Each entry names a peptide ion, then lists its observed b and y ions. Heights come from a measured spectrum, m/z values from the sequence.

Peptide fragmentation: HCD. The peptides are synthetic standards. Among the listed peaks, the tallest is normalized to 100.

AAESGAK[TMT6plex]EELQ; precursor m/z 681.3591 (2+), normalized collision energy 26
143.081 ... 41 b2
147.076 ... 92 y1
260.160 ... 64 y2
272.124 ... 23 b3
359.156 ... 27 b4
487.261 ... 14 b8^2+
545.801 ... 21 y8^2+
551.783 ... 70 b9^2+
608.325 ... 98 b10^2+
610.322 ... 28 y9^2+
844.473 ... 64 b7
875.504 ... 63 y5
946.541 ... 27 y6
973.515 ... 30 b8
1003.562 ... 70 y7
1090.594 ... 64 y8
1102.558 ... 100 b9
1215.642 ... 81 b10

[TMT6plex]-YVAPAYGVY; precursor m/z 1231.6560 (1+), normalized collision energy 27
393.234 ... 16 b1
492.302 ... 40 b2
501.234 ... 3 y4
563.339 ... 100 b3
660.392 ... 5 b4
669.324 ... 25 y6
731.429 ... 27 b5
740.361 ... 10 y7
839.430 ... 2 y8
894.492 ... 38 b6
951.514 ... 25 b7
1050.582 ... 49 b8

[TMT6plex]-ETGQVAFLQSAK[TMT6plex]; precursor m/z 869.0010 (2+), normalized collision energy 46
359.213 ... 70 b1
376.276 ... 37 y1
447.313 ... 19 y2
460.260 ... 27 b2
517.282 ... 38 b3
645.341 ... 100 b4
662.403 ... 8 y4
744.409 ... 41 b5
775.488 ... 5 y5
815.446 ... 35 b6
922.556 ... 2 y6
962.514 ... 10 b7
993.593 ... 2 y7
1075.599 ... 2 b8

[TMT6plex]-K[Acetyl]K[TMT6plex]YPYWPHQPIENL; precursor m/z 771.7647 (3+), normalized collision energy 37
132.102 ... 2 y1
200.642 ... 5 b1^2+
246.145 ... 4 y2
375.187 ... 3 y3
379.270 ... 8 b2^2+
400.276 ... 13 b1
460.802 ... 24 b3^2+
488.271 ... 7 y4
509.328 ... 3 b4^2+
585.324 ... 13 y5
590.860 ... 76 b5^2+
683.900 ... 100 b6^2+
713.383 ... 1 y6
732.426 ... 8 b7^2+
757.534 ... 4 b2
800.956 ... 28 b8^2+
850.442 ... 5 y7
864.985 ... 11 b9^2+
920.597 ... 8 b3
947.495 ... 1 y8
1180.713 ... 6 b5
1366.792 ... 7 b6

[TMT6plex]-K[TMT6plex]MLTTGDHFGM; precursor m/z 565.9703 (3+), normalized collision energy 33
150.058 ... 3 y1
207.080 ... 4 y2
294.218 ... 2 b1^2+
354.148 ... 3 y3
359.738 ... 2 b2^2+
416.280 ... 3 b3^2+
466.804 ... 2 b4^2+
517.328 ... 2 b5^2+
545.838 ... 4 b6^2+
603.352 ... 100 b7^2+
671.881 ... 20 b8^2+
1205.696 ... 2 b7

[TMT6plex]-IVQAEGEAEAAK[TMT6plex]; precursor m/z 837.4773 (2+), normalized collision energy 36
343.254 ... 100 b1
376.276 ... 52 y1
442.323 ... 64 b2
447.313 ... 35 y2
518.350 ... 44 y3
570.381 ... 57 b3
641.418 ... 26 b4
647.393 ... 19 y4
718.430 ... 31 y5
770.461 ... 35 b5
827.482 ... 10 b6
847.472 ... 7 y6
904.494 ... 42 y7
956.525 ... 24 b7
1027.562 ... 16 b8
1033.536 ... 29 y8
1104.573 ... 35 y9
1156.605 ... 24 b9
1227.642 ... 15 b10
1232.632 ... 27 y10
1298.679 ... 12 b11
1331.700 ... 41 y11

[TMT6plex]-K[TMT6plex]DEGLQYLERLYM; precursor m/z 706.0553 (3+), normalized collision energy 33
150.058 ... 10 y1
294.218 ... 6 b1^2+
313.122 ... 18 y2
351.731 ... 100 b2^2+
416.252 ... 47 b3^2+
444.763 ... 21 b4^2+
501.305 ... 41 b5^2+
565.335 ... 83 b6^2+
582.307 ... 18 y4
646.866 ... 67 b7^2+
703.408 ... 34 b8^2+
711.349 ... 13 y5
767.930 ... 20 b9^2+
824.433 ... 19 y6
888.519 ... 6 b4
902.522 ... 5 b11^2+
987.497 ... 29 y7
1001.603 ... 6 b5
1115.555 ... 16 y8
1285.661 ... 13 y10
1414.703 ... 13 y11

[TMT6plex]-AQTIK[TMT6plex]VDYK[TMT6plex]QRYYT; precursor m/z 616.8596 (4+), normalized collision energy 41
120.066 ... 7 y1
283.129 ... 8 y2
301.207 ... 29 b1
429.266 ... 29 b2
500.831 ... 38 b5^2+
530.314 ... 38 b3
544.309 ... 3 y6^2+
550.366 ... 10 b6^2+
579.029 ... 31 b9^3+
602.293 ... 5 y4
607.879 ... 100 b7^2+
621.715 ... 19 b10^3+
625.840 ... 79 y7^2+
643.398 ... 15 b4
645.708 ... 4 y11^3+
679.391 ... 3 y12^3+
683.354 ... 5 y8^2+
689.411 ... 3 b8^2+
722.077 ... 13 y13^3+
732.888 ... 3 y9^2+
911.517 ... 5 y10^2+
968.059 ... 3 y11^2+
1250.673 ... 4 y7
1365.700 ... 4 y8